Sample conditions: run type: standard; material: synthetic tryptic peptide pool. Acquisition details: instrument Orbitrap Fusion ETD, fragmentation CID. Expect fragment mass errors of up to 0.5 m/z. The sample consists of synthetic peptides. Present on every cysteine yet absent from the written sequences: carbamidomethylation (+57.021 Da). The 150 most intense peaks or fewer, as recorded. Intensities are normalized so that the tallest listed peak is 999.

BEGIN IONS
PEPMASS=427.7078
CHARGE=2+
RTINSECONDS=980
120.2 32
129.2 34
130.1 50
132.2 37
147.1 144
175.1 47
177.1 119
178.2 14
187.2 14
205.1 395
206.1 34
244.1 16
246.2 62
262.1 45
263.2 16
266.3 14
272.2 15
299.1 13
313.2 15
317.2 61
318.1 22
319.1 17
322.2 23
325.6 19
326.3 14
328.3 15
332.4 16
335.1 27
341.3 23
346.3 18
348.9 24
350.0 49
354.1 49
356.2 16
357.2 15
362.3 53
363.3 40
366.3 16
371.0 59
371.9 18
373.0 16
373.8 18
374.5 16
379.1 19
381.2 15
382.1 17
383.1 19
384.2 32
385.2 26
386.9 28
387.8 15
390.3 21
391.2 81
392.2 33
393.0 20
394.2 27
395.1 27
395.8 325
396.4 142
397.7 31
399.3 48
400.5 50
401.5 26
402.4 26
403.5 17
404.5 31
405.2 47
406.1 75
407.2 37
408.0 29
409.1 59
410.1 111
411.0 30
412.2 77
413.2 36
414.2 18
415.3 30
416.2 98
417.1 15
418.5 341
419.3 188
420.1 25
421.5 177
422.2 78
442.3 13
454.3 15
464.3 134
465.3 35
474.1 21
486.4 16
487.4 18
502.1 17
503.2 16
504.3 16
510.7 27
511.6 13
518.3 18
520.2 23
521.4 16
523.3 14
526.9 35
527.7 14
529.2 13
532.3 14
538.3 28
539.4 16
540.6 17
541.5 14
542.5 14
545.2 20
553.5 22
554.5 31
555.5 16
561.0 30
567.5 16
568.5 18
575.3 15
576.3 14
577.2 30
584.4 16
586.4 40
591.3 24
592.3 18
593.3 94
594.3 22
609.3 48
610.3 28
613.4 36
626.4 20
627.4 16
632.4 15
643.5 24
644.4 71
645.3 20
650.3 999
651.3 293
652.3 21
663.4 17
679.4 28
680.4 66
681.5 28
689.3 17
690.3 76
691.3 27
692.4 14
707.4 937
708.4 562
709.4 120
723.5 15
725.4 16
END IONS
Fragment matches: 130.1 is y1-NH3, 147.1 is y1, 177.1 is a2, 205.1 is b2, 246.2 is y2, 262.1 is b3, 317.2 is y3, 391.2 is b4, 418.5 is precursor-H2O^2, 464.3 is y4, 465.3 is y4 M+1, 520.2 is b5-H2O, 538.3 is b5, 593.3 is y5, 594.3 is y5 M+1, 609.3 is b6, 650.3 is y6, 651.3 is y6 M+1, 707.4 is y7
Best candidate: FGGEM[+15.9949]AVK (99%)
Elemental formula: C37H59N9O12S; Theoretical neutral mass: 853.4004 Da; Termini: one end was not made by the enzyme